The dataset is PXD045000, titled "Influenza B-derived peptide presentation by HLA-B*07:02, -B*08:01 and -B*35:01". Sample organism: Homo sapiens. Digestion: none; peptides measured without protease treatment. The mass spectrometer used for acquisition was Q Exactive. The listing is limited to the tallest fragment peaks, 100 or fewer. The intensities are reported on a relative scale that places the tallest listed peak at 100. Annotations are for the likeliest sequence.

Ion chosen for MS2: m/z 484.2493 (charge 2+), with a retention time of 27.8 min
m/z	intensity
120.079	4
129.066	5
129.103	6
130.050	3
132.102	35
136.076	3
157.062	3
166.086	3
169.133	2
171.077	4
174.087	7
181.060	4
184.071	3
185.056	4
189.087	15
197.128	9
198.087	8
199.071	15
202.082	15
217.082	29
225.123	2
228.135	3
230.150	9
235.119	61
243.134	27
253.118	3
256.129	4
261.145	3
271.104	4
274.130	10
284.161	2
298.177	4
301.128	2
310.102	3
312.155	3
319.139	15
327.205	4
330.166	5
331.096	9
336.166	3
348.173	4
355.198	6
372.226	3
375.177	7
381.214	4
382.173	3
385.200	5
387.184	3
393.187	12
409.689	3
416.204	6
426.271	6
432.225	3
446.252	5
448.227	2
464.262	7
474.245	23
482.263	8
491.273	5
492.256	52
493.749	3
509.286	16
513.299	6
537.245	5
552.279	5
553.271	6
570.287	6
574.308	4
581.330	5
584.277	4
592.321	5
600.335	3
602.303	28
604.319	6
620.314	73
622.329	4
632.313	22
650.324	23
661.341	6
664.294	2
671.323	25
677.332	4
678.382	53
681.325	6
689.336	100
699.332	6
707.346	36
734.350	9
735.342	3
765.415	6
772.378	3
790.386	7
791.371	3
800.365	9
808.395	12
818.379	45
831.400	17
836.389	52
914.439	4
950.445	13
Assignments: 132.102: y1, 261.145: y2, 348.173: y3, 235.119: b2, 393.187: b4, 492.256: b5, 620.314: b6, 707.346: b7, 836.389: b8, 243.134: y2-H2O, 330.166: y3-H2O, 274.130: b3-H2O, 375.177: b4-H2O, 474.245: b5-H2O, 602.303: b6-H2O, 689.336: b7-H2O, 818.379: b8-H2O, 409.689: b8-H2O²⁺, 464.262: a5, 592.321: a6, 808.395: a8, 189.087: internal-SE-CO, 199.071: internal-SE-H2O, 217.082: internal-SE, 228.135: internal-VQ, 256.129: internal-PGT, 355.198: internal-PGTV, 570.287: internal-PGTVQS
Proposed peptide: HPGTVQSEL, 0.99
Modified residues: none; Formula: C41H66N12O15; Theoretical neutral mass: 966.4771 Da; Matched intensity: 58%; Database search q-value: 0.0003; Measured neutral mass: 966.484 Da; Residues whose order the peaks leave open: H1-P2, G3-T4
Another precursor seems to contribute: HPGSSALHY, charge 2, m/z 484.74; its peaks: 319.139: y2, 432.225: y3, 537.245: b6, 650.324: b7, 734.350: y7, 831.400: y8